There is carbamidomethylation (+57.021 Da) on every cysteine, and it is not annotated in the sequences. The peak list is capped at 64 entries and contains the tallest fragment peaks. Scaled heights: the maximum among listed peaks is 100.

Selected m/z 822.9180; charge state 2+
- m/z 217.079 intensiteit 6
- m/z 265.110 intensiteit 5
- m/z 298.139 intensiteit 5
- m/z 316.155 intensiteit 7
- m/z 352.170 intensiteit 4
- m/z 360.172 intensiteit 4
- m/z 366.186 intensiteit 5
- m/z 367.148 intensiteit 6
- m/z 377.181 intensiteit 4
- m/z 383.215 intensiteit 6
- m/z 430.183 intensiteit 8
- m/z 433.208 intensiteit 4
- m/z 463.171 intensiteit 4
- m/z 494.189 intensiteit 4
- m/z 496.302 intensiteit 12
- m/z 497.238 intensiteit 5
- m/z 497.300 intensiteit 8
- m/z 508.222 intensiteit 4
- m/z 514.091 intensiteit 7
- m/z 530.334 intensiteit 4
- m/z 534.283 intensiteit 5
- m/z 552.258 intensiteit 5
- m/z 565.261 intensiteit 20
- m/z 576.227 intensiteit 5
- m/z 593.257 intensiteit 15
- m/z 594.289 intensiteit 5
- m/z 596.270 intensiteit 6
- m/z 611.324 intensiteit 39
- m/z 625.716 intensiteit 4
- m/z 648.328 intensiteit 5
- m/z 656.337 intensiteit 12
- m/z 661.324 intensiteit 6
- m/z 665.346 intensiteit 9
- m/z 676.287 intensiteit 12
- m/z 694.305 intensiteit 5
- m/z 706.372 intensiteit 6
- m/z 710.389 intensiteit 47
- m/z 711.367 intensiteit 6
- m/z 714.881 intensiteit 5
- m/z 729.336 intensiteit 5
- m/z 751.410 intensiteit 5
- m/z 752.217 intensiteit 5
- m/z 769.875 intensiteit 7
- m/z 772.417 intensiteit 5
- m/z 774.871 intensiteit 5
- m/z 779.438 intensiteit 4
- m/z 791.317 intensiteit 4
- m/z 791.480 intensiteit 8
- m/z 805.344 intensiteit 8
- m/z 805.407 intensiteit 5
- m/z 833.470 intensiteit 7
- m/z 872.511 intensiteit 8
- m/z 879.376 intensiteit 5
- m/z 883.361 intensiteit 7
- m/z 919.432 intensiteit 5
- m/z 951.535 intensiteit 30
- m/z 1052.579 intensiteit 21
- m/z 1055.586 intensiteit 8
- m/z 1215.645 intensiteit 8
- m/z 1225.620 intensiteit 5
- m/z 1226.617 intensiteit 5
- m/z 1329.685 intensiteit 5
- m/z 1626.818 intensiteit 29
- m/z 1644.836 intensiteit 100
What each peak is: 383.215 y_3 +HAR | 496.302 y_4 +L | 611.324 y_5 +D | 710.389 y_6 +V | 951.535 y_8 +QL | 1052.579 y_9 +T | 1215.645 y_10 +Y | 1329.685 y_11 +N | 665.346 y_11++ | 714.881 y_12++ +V | 217.079 b_2 +TD | 593.257 b_5 +VNY | 694.305 b_6 +T | 366.186 y_3-NH3 | 594.289 y_5-NH3 | 656.337 y_11-H2O++ | 706.372 y_12-NH3++ | 298.139 b_3-H2O | 576.227 b_5-NH3 | 676.287 b_6-H2O | 805.344 b_7-NH3 | 565.261 a_5 | 1644.836 parent | 377.181 internal VNY
Assignment: TDVNYTQLVDLHAR
How sure: near certain, 99%
Modified residues: none; Formula: C71H113N21O24; Theoretical neutral mass: 1643.8267 Da; Backbone bonds with an ion: 9 of 13; Precursor neutral mass: 1643.821 Da; Order taken from the database: T1-D2, Q7-L8, H12-R14

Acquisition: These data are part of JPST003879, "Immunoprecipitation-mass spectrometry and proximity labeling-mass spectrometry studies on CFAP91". The sample was taken from Mus musculus. Enzyme used for proteolysis: trypsin.